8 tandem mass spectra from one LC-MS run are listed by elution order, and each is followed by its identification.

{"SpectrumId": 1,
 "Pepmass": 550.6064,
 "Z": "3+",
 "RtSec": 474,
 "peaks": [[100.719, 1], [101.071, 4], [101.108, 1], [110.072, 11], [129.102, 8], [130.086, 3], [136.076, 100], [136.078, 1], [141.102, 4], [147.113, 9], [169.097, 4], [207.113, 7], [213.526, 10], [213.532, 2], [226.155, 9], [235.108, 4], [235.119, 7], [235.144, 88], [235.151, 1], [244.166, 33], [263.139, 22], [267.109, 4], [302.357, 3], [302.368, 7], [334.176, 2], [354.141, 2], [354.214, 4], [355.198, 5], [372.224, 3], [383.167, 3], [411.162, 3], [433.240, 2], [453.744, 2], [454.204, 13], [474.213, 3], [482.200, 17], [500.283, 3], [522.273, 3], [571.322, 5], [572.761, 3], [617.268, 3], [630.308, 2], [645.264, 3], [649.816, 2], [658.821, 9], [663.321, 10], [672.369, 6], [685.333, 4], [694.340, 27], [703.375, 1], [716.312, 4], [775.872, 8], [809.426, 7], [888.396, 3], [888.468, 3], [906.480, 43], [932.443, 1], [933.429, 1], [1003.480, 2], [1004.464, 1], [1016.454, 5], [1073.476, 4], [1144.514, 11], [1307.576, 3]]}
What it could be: {"VYAGSEHPHTAQQPK": 0.99}
Formula: C72H108N22O23
Precursor error: +1.0 ppm
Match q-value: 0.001
Organism: Legionella pneumophila
Stretches of unproven order: S5-E6
Assignments:
- 101.07: imm. Q
- 101.11: imm. K
- 110.07: imm. H
- 129.10: y1-18
- 130.09: y1-17
- 136.08: imm. Y
- 147.11: y1
- 207.11: int YA-28
- 226.16: y2-18
- 235.11: int YA
- 235.12: int HP
- 235.14: a2
- 244.17: y2
- 263.14: b2
- 267.11: int EH
- 334.18: b3
- 354.14: int SEH
- 354.21: y3-18
- 355.20: y3-17
- 372.22: y3
- 411.16: int GSEH
- 453.74: y8^2
- 500.28: y4
- 522.27: y9^2
- 571.32: y5
- 630.31: y11^2
- 649.82: y12-18^2
- 658.82: y12^2
- 663.32: int PHTAQQ
- 672.37: y6
- 685.33: y13-18^2
- 694.34: y13^2
- 775.87: y14^2
- 809.43: y7
- 888.47: y8-18
- 906.48: y8

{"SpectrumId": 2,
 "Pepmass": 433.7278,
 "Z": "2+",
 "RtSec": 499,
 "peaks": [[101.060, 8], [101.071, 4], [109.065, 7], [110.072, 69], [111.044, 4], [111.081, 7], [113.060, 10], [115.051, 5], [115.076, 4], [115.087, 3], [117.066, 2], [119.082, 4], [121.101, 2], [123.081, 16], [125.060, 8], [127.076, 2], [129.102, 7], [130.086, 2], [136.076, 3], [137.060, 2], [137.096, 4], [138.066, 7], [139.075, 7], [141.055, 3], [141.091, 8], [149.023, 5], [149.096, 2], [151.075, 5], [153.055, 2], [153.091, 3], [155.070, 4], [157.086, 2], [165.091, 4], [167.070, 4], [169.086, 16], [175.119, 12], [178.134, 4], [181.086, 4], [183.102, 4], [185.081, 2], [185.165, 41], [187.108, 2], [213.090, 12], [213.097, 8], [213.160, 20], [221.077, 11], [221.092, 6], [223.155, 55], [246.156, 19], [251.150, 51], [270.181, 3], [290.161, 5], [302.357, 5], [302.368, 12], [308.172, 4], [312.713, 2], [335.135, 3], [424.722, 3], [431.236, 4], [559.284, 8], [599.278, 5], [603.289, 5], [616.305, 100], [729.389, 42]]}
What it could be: {"HLGPSEAR": 0.98}
Formula: C36H59N13O12
Precursor error: +0.5 ppm
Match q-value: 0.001
Stretches of unproven order: P4-E6
Assignments:
- 110.07: imm. H
- 175.12: y1
- 223.16: a2
- 246.16: y2
- 251.15: b2
- 290.16: b3-18
- 308.17: b3
- 424.72: precursor-18^2
- 559.28: y5
- 599.28: y6-17
- 603.29: b6-18
- 616.31: y6
- 729.39: y7

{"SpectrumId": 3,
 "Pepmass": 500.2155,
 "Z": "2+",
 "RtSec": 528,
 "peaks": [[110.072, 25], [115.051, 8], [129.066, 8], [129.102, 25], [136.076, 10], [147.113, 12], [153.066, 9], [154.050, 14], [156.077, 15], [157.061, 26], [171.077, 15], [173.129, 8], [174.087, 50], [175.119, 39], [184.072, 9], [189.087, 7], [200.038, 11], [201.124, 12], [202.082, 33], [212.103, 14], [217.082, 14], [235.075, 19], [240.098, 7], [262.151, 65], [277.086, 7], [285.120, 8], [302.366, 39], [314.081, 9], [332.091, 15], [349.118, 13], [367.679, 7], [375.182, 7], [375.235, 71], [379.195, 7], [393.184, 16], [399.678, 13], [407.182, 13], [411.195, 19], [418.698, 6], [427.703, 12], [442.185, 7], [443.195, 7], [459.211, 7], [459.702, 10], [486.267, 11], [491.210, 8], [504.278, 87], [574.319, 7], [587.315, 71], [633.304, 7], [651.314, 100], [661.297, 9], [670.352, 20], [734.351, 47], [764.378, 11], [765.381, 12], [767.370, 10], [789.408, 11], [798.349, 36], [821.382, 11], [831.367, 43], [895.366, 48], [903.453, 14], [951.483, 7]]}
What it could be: {"NSM(ox)M(ox)ELSR": 0.99}
Formula: C37H66N12O16S2
Precursor error: +0.3 ppm
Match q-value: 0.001
Stretches of unproven order: none
Assignments:
- 173.13: int LS-28
- 174.09: a2
- 175.12: y1
- 184.07: b2-18
- 201.12: int LS
- 202.08: b2
- 235.08: int SM(ox)
- 262.15: y2
- 277.09: int M(ox)E
- 285.12: b3-64
- 332.09: b3-17
- 349.12: b3
- 367.68: y6-64^2
- 375.24: y3
- 399.68: y6^2
- 411.20: y7-64^2
- 443.20: y7^2
- 486.27: y4-18
- 491.21: precursor-18^2
- 504.28: y4
- 587.32: y5-64
- 633.30: y5-18
- 651.31: y5
- 734.35: y6-64
- 798.35: y6
- 821.38: y7-64

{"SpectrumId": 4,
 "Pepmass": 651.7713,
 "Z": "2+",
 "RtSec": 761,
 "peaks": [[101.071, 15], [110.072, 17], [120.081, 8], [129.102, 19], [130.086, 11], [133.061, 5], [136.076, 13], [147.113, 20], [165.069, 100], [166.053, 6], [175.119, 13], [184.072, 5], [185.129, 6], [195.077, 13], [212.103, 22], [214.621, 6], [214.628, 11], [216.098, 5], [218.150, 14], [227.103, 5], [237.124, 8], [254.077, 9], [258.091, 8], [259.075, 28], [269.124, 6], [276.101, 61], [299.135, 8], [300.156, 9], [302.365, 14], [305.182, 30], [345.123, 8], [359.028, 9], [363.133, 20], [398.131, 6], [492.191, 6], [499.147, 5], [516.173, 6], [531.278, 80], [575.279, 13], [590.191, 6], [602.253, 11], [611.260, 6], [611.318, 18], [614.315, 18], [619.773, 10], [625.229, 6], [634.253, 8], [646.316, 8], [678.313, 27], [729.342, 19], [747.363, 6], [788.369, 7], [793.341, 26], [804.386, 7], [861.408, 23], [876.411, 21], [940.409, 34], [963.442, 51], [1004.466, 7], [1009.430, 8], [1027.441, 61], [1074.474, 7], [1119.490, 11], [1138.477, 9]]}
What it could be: {"M(ox)QSFDM(ox)PESAK": 0.99}
Formula: C53H83N13O21S2
Precursor error: +1.0 ppm
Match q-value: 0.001
Stretches of unproven order: M1-Q2, P7-E8
Assignments:
- 101.07: imm. Q
- 120.08: imm. F
- 129.10: y1-18
- 130.09: y1-17
- 147.11: y1
- 212.10: b2-64
- 216.10: int QS
- 218.15: y2
- 227.10: int PE
- 258.09: b2-18
- 259.08: b2-17
- 276.10: b2
- 299.14: b3-64
- 305.18: y3
- 345.12: b3-18
- 363.13: b3
- 492.19: b4-18
- 531.28: y5
- 614.32: y6-64
- 619.77: precursor-64^2
- 625.23: b5
- 678.31: y6
- 729.34: y7-64
- 793.34: y7
- 876.41: y8-64
- 940.41: y8
- 963.44: y9-64
- 1009.43: y9-18
- 1027.44: y9
- 1138.48: y10-17

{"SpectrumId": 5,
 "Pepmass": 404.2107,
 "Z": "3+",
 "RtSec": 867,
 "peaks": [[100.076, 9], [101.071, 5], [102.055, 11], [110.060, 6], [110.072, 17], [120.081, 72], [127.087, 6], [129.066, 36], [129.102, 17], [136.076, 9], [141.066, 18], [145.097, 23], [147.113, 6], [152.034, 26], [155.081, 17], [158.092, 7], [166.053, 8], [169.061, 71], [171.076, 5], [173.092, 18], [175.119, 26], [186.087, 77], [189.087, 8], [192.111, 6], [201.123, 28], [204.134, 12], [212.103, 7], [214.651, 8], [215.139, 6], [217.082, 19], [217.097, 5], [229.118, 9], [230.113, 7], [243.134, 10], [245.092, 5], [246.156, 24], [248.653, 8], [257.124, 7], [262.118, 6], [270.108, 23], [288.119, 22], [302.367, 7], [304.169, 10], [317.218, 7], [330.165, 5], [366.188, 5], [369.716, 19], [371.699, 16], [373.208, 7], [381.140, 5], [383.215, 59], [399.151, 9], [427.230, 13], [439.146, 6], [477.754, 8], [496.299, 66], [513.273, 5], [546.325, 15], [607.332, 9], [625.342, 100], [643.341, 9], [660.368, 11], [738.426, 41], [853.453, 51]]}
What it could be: {"GQATDIEIHAR": 0.99}
Formula: C50H83N17O18
Precursor error: +0.1 ppm
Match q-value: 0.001
Organism: Legionella pneumophila
Stretches of unproven order: G1-Q2
Assignments:
- 101.07: imm. Q
- 102.06: imm. E
- 110.07: imm. H
- 145.10: int AT-28
- 155.08: int AT-18
- 158.09: a2
- 169.06: b2-17
- 173.09: int AT
- 175.12: y1
- 186.09: b2
- 189.09: int TD-28
- 192.11: y3^2
- 201.12: int DI-28
- 215.14: int IE-28
- 217.08: int TD
- 229.12: int DI
- 243.13: int IE
- 246.16: y2
- 248.65: y4^2
- 257.12: b3
- 270.11: int ATD-18
- 288.12: int ATD
- 304.17: y5-18^2
- 330.17: int TDI
- 366.19: y3-17
- 369.72: y6^2
- 383.22: y3
- 427.23: y7^2
- 477.75: y8^2
- 496.30: y4
- 513.27: y9^2
- 607.33: y5-18
- 625.34: y5
- 738.43: y6
- 853.45: y7

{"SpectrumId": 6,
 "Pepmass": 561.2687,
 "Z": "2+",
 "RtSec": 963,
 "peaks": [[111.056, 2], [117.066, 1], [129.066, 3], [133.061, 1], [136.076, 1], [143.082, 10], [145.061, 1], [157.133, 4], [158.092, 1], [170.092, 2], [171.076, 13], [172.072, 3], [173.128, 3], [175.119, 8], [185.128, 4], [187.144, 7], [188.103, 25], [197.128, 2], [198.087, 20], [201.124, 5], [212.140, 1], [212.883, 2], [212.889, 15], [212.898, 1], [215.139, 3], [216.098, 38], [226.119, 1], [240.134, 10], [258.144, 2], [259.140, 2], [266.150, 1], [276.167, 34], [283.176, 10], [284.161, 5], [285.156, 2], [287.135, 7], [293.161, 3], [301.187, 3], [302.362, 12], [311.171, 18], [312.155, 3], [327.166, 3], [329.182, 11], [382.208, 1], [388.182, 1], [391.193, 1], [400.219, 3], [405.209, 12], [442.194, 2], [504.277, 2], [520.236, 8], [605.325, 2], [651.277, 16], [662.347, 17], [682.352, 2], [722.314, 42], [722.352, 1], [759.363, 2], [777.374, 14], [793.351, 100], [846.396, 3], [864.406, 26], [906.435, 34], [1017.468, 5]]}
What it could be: {"NTIAAMDETR": 0.99}
Formula: C44H76N14O18S
Precursor error: +4.1 ppm
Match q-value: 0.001
Stretches of unproven order: N1-T2
Assignments:
- 143.08: int AA
- 157.13: int IA-28
- 158.09: y1-17
- 175.12: y1
- 185.13: int IA
- 187.14: int TI-28
- 188.10: a2
- 197.13: int TI-18
- 198.09: b2-18
- 215.14: int TI
- 216.10: b2
- 259.14: y2-17
- 276.17: y2
- 301.19: a3
- 311.17: b3-18
- 312.16: b3-17
- 329.18: b3
- 382.21: b4-18
- 388.18: y3-17
- 400.22: b4
- 405.21: y3
- 520.24: y4
- 651.28: y5
- 722.31: y6
- 793.35: y7
- 906.44: y8

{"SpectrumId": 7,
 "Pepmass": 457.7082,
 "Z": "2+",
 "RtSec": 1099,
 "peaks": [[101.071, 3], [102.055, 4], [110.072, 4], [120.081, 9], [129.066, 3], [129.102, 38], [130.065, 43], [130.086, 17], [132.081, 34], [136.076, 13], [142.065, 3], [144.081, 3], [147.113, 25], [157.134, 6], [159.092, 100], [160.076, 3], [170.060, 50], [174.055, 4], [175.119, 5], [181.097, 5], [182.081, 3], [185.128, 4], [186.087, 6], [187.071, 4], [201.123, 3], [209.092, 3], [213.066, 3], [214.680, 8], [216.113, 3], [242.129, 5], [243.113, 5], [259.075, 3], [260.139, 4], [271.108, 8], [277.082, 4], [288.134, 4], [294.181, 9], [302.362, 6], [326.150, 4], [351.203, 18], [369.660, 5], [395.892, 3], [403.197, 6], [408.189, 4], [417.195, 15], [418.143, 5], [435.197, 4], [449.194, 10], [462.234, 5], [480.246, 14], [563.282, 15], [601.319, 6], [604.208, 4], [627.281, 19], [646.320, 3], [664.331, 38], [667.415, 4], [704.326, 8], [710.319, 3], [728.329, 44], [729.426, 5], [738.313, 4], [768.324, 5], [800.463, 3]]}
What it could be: {"WTM(ox)EGFK": 0.99}
Formula: C42H59N9O12S
Precursor error: +1.6 ppm
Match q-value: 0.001
Stretches of unproven order: none
Assignments:
- 102.06: imm. E
- 120.08: imm. F
- 129.10: y1-18
- 130.09: y1-17
- 147.11: y1
- 159.09: imm. W
- 260.14: a2
- 288.13: b2
- 294.18: y2
- 351.20: y3
- 449.19: precursor-17^2
- 462.23: y4-18
- 480.25: y4
- 563.28: y5-64
- 627.28: y5
- 664.33: y6-64
- 710.32: y6-18
- 728.33: y6

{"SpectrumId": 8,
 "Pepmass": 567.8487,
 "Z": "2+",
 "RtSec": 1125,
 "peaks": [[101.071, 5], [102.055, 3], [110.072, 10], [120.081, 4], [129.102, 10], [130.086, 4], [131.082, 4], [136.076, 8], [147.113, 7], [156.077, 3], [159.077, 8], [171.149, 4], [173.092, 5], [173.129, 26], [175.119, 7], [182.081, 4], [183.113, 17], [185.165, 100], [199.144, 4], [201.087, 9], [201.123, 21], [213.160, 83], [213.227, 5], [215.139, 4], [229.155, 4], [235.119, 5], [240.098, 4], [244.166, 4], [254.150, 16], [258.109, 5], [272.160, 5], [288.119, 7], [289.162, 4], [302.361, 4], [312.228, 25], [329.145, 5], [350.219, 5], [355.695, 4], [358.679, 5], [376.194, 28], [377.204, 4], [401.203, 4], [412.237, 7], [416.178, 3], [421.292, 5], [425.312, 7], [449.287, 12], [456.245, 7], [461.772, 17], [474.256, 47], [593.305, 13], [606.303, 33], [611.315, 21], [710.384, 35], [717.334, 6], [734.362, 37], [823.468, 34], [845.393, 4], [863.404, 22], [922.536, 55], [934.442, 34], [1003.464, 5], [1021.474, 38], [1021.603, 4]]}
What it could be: {"LVVIVHPTEK": 0.99}
Formula: C53H91N13O14
Precursor error: +1.8 ppm
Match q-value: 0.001
Organism: Legionella pneumophila
Stretches of unproven order: T8-E9
Assignments:
- 102.06: imm. E
- 110.07: imm. H
- 129.10: y1-18
- 130.09: y1-17
- 147.11: y1
- 171.15: int VV-28
- 185.17: a2
- 199.14: int VV
- 213.16: b2
- 235.12: int HP
- 312.23: b3
- 350.22: int IVH
- 355.70: y6^2
- 377.20: y3
- 412.24: y7^2
- 425.31: b4
- 449.29: int VIVH
- 456.25: y4-18
- 461.77: y8^2
- 474.26: y4
- 593.31: y5-18
- 611.32: y5
- 710.38: y6
- 823.47: y7
- 922.54: y8
- 1021.60: y9

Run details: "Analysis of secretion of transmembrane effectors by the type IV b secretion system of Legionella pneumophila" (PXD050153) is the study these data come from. In terms of species, the sample is from Legionella pneumophila. The sample was digested using trypsin. Mass spectrometer Q Exactive, fragmentation HCD.